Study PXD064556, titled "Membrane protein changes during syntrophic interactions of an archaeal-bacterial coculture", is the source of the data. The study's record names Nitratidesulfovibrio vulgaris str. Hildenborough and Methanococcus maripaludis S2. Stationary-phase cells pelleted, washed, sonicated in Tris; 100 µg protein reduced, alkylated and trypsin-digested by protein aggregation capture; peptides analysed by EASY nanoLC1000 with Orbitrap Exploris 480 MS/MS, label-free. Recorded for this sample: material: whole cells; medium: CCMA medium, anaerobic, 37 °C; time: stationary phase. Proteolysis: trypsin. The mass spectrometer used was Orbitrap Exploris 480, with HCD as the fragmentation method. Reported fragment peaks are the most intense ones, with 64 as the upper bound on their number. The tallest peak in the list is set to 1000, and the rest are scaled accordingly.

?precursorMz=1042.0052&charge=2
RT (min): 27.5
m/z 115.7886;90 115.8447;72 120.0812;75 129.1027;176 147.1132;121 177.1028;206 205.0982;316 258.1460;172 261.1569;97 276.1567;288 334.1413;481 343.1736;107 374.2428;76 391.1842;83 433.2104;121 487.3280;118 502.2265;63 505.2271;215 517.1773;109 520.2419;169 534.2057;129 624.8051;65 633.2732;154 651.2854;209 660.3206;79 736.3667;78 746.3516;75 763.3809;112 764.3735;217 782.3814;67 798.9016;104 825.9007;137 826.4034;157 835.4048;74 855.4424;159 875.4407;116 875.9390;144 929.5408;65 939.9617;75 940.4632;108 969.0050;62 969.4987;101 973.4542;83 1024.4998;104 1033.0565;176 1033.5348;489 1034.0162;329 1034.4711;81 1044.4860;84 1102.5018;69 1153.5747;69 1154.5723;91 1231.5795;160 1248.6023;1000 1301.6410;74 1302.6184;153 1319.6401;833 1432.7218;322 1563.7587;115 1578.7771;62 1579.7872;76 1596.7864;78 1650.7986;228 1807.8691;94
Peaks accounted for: {"imm F": 120.0812, "y1-H2O": 129.1027, "y1": 147.1132, "a2": 177.1028, "b2": 205.0982, "y2-H2O": 258.1460, "y2": 276.1567, "b3": 334.1413, "y3": 391.1842, "b4": 433.2104, "b5-H2O": 502.2265, "y4": 505.2271, "b5": 520.2419, "y10^2": 624.8051, "b6-H2O": 633.2732, "b6": 651.2854, "y11^2": 660.3206, "b7-H2O": 746.3516, "b7": 764.3735, "y13^2": 782.3814, "y14^2": 825.9007, "y14^2 isotope": 826.4034, "b8": 835.4048, "y15^2": 875.4407, "y15^2 isotope": 875.9390, "y16^2": 939.9617, "y16^2 isotope": 940.4632, "y10-NH3": 1231.5795, "y10": 1248.6023, "y11-H2O": 1301.6410, "y11-NH3": 1302.6184, "y11": 1319.6401, "y12": 1432.7218, "y13": 1563.7587, "b14": 1578.7771, "b14 isotope": 1579.7872, "y14": 1650.7986, "b16": 1807.8691}
Ranking:
* GFEVSMIAPNNRYVNDEK | 0.99
Calculated monoisotopic mass: 2081.9840 Da; Precursor mass error: +5.7 ppm; Bond coverage: 11 of 17; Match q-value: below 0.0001; Protein: Oligopeptide/dipeptide ABC transporter, periplasmic oligopeptide/dipeptide-binding protein (DVU_0169, Q72FP4); Residues: 354-371; Organism: Nitratidesulfovibrio vulgaris; Measured neutral mass: 2081.996 Da; Order not fixed by the main ion series: G1-F2, P9-V14
Further peaks fit a co-eluting peptide: RADGSYIKFDSNAAVLLNK (2+), giving y2 261.1569, b3 343.1736, y3 374.2428, y4 487.3280, b7 763.3809, y9 929.5408, b10 1153.5747